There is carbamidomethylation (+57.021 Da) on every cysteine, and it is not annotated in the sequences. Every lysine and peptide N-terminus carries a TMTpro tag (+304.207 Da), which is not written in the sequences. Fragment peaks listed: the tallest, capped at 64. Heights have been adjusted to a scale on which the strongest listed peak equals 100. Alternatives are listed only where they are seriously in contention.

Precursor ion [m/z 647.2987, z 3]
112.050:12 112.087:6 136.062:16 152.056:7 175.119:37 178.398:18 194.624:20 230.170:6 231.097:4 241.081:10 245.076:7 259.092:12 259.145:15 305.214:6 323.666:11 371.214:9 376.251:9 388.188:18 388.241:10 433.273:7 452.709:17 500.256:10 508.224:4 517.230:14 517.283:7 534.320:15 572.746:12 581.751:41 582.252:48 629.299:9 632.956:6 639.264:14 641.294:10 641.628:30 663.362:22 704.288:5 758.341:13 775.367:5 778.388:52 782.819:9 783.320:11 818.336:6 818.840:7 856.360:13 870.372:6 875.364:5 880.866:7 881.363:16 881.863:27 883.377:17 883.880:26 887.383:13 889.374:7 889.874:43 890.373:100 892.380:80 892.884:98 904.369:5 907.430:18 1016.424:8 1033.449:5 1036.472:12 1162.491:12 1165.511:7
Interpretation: AGTEDEEEEEEGRR
Conf.: confident
PTMs: only the fixed ones
Elemental formula: C70[13C]7H123N21[15N]2O35
Monoisotopic mass: 1938.8727 Da
Matched intensity: 53%
Cleavages seen: 12 of 13
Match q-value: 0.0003
Protein: Proteasome assembly chaperone 1 (PSMG1, O95456)
Order not fixed by the main ion series: G12-R13
Peaks accounted for: 112.087 imm. R-NH3; 175.119 y(1); 194.624 y(3)++; 231.097 internal TE; 241.081 internal EE-H2O; 245.076 internal ED; 259.092 internal EE; 259.145 y(4)++; 305.214 whole tag; 323.666 y(5)++; 371.214 y(3)-NH3; 376.251 b(1); 388.188 y(6)++; 388.241 y(3); 433.273 b(2); 452.709 y(7)++; 500.256 y(4)-NH3; 508.224 y(8)-H2O++; 517.230 y(8)++; 517.283 y(4); 534.320 b(3); 572.746 y(9)-H2O++; 581.751 y(9)++; 582.252 y(9)++ isotope; 629.299 y(5)-NH3; 639.264 y(10)++; 641.294 p-H2O+++; 641.628 p-NH3+++; 663.362 b(4); 758.341 y(6)-NH3; 775.367 y(6); 778.388 b(5); 782.819 y(13)++; 783.320 y(13)++ isotope; 887.383 y(7)-NH3; 907.430 b(6); 1016.424 y(8)-NH3; 1033.449 y(8); 1036.472 b(7); 1162.491 y(9); 1165.511 b(8)

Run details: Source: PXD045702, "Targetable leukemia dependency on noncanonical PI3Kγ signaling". The sample analysed here came from Homo sapiens. Conditions of this sample: extract: phosphopeptide enrichment (Fe-NTA). The digest was prepared with trypsin. The mass spectrometer used was Orbitrap Fusion Lumos, with HCD as the fragmentation method.